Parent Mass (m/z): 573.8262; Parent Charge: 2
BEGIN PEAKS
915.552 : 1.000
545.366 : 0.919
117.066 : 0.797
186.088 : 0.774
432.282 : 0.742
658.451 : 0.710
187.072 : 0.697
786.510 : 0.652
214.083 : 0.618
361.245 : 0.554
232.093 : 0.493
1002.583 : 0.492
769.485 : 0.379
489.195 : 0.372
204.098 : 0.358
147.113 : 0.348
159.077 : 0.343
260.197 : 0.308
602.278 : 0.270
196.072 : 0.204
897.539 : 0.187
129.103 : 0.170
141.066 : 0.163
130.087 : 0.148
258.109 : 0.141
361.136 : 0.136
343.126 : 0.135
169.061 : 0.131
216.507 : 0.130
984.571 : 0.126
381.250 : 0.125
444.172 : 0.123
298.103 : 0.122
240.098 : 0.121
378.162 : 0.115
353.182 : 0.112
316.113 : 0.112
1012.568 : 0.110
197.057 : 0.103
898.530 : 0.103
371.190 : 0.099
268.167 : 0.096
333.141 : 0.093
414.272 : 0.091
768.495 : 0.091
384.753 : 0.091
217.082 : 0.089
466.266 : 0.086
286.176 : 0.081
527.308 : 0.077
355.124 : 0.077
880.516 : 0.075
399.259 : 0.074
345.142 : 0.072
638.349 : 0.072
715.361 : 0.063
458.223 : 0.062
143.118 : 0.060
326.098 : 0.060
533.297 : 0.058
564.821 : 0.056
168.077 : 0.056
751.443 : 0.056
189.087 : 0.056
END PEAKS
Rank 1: [+57.0215]-SSEQILATLK - 90%
Mods: carbamidomethylation on the N-terminus
Elemental formula: C49H87N13O18
Precursor error: +7.5 ppm
Share of listed intensity explained: 75%
Backbone bonds with an ion: 9 of 9
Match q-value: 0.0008
From protein: Pre-mRNA-processing factor 19 (PRPF19, Q9UMS4)
Protein positions: 252-261
Protein's organism: Homo sapiens
Precursor neutral mass: 1145.638 Da
Order not shown by the fragments: none
Identified fragments:
BEGIN PEAKS
915.552 : 1.000 <y8>
545.366 : 0.919 <y5>
117.066 : 0.797 <a1>
186.088 : 0.774 <?>
432.282 : 0.742 <y4>
658.451 : 0.710 <y6>
187.072 : 0.697 <?>
786.510 : 0.652 <y7>
214.083 : 0.618 <b2-H2O>
361.245 : 0.554 <y3>
232.093 : 0.493 <b2>
1002.583 : 0.492 <y9>
769.485 : 0.379 <y7-NH3>
489.195 : 0.372 <b4>
204.098 : 0.358 <a2>
147.113 : 0.348 <y1>
159.077 : 0.343 <?>
260.197 : 0.308 <y2>
602.278 : 0.270 <b5>
196.072 : 0.204 <?>
897.539 : 0.187 <y8-H2O>
129.103 : 0.170 <y1-H2O>
141.066 : 0.163 <?>
130.087 : 0.148 <y1-NH3>
258.109 : 0.141 <int(EQ)>
361.136 : 0.136 <b3>
343.126 : 0.135 <b3-H2O>
169.061 : 0.131 <?>
216.507 : 0.130 <?>
984.571 : 0.126 <y9-H2O>
381.250 : 0.125 <?>
444.172 : 0.123 <?>
298.103 : 0.122 <?>
240.098 : 0.121 <int(EQ-H2O)>
378.162 : 0.115 <?>
353.182 : 0.112 <int(EQI-H2O)>
316.113 : 0.112 <?>
1012.568 : 0.110 <?>
197.057 : 0.103 <?>
898.530 : 0.103 <y8-NH3>
371.190 : 0.099 <int(EQI)>
268.167 : 0.096 <int(LAT-H2O)>
333.141 : 0.093 <a3>
414.272 : 0.091 <y4-H2O>
768.495 : 0.091 <y7-H2O>
384.753 : 0.091 <y7-H2O 2+>
217.082 : 0.089 <int(SE)>
466.266 : 0.086 <?>
286.176 : 0.081 <int(LAT)>
527.308 : 0.077 <?>
355.124 : 0.077 <?>
880.516 : 0.075 <?>
399.259 : 0.074 <int(ILAT)>
345.142 : 0.072 <int(SEQ)>
638.349 : 0.072 <?>
715.361 : 0.063 <b6>
458.223 : 0.062 <int(SEQI)>
143.118 : 0.060 <?>
326.098 : 0.060 <?>
533.297 : 0.058 <?>
564.821 : 0.056 <prec-H2O 2+>
168.077 : 0.056 <?>
751.443 : 0.056 <?>
189.087 : 0.056 <int(SE-CO)>
END PEAKS

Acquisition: Taxonomy: Homo sapiens. Peptides were produced with trypsin as the protease. Instrument: Q Exactive, HCD.